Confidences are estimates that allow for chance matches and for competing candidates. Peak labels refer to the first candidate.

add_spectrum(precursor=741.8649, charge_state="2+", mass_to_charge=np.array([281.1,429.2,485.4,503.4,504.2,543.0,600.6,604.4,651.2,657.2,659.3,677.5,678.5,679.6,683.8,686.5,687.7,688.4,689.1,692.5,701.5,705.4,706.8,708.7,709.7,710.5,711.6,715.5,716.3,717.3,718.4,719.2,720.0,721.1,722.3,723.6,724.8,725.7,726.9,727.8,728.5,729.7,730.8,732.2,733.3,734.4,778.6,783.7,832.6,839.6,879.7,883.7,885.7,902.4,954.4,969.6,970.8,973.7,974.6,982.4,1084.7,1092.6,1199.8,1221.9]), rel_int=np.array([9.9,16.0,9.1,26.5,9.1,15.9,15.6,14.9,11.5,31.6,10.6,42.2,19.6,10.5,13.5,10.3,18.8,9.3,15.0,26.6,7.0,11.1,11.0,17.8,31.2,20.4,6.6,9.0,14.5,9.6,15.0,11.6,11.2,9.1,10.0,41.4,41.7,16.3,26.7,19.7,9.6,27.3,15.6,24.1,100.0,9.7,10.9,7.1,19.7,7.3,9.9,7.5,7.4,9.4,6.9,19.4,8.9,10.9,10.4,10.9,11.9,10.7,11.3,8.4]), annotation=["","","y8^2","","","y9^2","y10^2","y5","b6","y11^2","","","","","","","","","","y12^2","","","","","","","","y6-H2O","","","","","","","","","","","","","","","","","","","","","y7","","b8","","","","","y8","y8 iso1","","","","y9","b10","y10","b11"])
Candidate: VALDDHVENVESR
ID confidence: 99%
Calculated monoisotopic mass: 1481.7110 Da | Error: +2.8 ppm | Cleavages seen: 9 of 12 | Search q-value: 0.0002 | From protein: Uncharacterized protein (SELMODRAFT_446268, D8SPZ7) | Protein's organism: Selaginella moellendorffii | Neutral mass: 1481.715 Da

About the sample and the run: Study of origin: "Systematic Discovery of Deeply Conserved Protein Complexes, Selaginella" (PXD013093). The analysed material came from Selaginella moellendorffii. The sample: run type: fraction series; material: green tissue; extract: native protein extract, size exclusion chromatography; fraction: SEC fraction 04. Enzyme used for proteolysis: trypsin. Source instrument: Orbitrap Fusion Lumos. Fragment tolerance: 0.5 m/z.